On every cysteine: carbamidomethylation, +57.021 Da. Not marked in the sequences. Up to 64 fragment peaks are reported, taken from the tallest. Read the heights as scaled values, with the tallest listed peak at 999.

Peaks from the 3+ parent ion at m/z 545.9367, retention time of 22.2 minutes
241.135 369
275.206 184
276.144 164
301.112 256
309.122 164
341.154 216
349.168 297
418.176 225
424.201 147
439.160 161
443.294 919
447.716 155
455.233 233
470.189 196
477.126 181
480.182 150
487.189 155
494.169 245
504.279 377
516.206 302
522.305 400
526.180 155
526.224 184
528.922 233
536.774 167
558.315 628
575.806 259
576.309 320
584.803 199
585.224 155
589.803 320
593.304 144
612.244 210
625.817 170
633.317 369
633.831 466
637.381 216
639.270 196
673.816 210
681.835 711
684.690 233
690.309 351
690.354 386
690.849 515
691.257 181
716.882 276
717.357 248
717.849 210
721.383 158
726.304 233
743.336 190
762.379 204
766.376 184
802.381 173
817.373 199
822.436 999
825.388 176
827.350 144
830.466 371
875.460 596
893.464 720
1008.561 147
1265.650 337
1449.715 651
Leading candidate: NAANN(deam)GSIATYDPAKK
Estimated probability: 0.95
Mods: deamidation on N5
Chemical formula: C69H110N20O26
Calculated mass: 1634.7900 Da
Error: -1.1 ppm
Share of listed intensity explained: 40%
Annotated peaks:
* 822.44 = y7
* 443.29 = y4
* 893.46 = y8
* 681.84 = y13-NH3++
* 558.32 = y5
* 875.46 = y8-H2O
* 633.32 = y12++
* 1265.65 = y12
* 576.31 = y11++ isotope
* 575.81 = y11++
* 301.11 = int(ANN(deam))
* 717.36 = y14-NH3++
* 726.30 = b8-NH3
* 612.24 = b7-H2O
* 743.34 = b8
* 275.21 = y2
* 721.38 = y6
* 526.18 = b6-NH3

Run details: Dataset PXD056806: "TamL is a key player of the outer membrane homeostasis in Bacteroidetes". Derived from Flavobacterium johnsoniae. Experimental condition: medium: CYE medium. Digestion protease: trypsin. Recorded on timsTOF Pro.